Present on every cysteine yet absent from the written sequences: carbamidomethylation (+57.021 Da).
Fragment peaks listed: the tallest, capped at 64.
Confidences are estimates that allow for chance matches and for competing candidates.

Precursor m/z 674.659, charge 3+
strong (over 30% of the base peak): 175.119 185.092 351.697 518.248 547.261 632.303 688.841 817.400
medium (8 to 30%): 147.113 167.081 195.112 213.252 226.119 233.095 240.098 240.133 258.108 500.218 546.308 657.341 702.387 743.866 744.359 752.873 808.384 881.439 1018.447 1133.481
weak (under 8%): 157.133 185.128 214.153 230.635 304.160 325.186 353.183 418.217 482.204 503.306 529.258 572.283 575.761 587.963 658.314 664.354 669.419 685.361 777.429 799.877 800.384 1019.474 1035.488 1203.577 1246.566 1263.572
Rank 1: EMKEQILDSMDIERER
Chance of being right: 0.99
Modifications: none
Explained intensity: 65%
Cleavages seen: 11 of 15
From protein: Elongation factor 4 (lepA, A0A1I7MU48)
Residues: 38-53
Order not shown by the fragments: E1-M2, S9-D11, I12-E13
Peak identities:
- 175.119: y1
- 230.635: y3 2+
- 233.095: a2
- 240.098: internal-EQ-H2O
- 258.108: internal-EQ
- 304.160: y2
- 351.697: y5 2+
- 500.218: b4-H2O
- 518.248: y8 2+
- 572.283: y4-NH3
- 575.761: y9 2+
- 587.963: y14 3+
- 632.303: y10 2+
- 685.361: y5-NH3
- 688.841: y11 2+
- 702.387: y5
- 743.866: y12-H2O 2+
- 744.359: y12-NH3 2+
- 752.873: y12 2+
- 800.384: y6-NH3
- 808.384: y13-H2O 2+
- 817.400: y13 2+
- 881.439: y14 2+
- 1035.488: y8
- 1133.481: y9-NH3
- 1246.566: y10-NH3

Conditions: The biological source of the sample is Hyphomicrobium sp. MC8b. The proteins had been digested by trypsin. Acquisition instrument: Q Exactive HF.